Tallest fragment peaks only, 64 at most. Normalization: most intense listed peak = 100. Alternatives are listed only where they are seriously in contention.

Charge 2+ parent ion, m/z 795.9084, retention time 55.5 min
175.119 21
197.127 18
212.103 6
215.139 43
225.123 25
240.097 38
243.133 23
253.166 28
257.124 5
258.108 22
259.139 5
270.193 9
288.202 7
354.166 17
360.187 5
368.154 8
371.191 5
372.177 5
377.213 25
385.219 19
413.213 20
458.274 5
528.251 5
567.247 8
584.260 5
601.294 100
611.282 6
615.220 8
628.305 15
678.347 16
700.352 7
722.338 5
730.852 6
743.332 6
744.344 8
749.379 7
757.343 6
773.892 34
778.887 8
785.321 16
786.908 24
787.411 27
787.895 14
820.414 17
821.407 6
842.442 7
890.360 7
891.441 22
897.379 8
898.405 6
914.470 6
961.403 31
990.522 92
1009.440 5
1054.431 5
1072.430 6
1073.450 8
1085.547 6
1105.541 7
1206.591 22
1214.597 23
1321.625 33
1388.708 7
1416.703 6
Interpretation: IRDTDVAAATAETTR
Posterior probability: 99%
Modifications: none; Elemental formula: C64H111N21O26; Calculated monoisotopic mass: 1589.8009 Da; Cleavages seen: 11 of 14; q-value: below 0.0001; Order taken from the database: I1-R2, T10-A11
Identified fragments: b_5 601.294 | y_10 990.522 | y_13 1321.625 | b_2-NH3 253.166 | precursor-H2O^2+ iso1 787.411 | y_3 377.213 | precursor-H2O^2+ 786.908 | b_12 1214.597 | y_12 1206.591 | y_9 891.441 | y_1 175.119 | b_8-NH3^2+ 413.213 | b_3 385.219 | y_8 820.414 | y_6 678.347 | b_2 270.193 | y_7 749.379 | a_14 1388.708 | b_6 700.352 | y_11 1105.541 | b_8 842.442 | y_14-NH3^2+ 730.852 | b_14 1416.703 | b_11 1085.547 | b_5-NH3 584.260 | y_3-NH3 360.187 | y_2-NH3 259.139
Probably mixed in: ELEQQAM[Oxidation]DNTHVGT, charge 2, m/z 794.85; its peaks: b_2 243.133 | b_3 372.177 | y_6 628.305 | y_7 743.332 | y_8 890.360 | y_9 961.403

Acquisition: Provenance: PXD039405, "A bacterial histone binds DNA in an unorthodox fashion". Sample details: organism: Bdellovibrio bacteriovorus; material: cells; extract: whole cell extract; method: Q Exactive, HCD, 120 min gradient. The peptides result from digestion with trypsin. Dissociation method: HCD.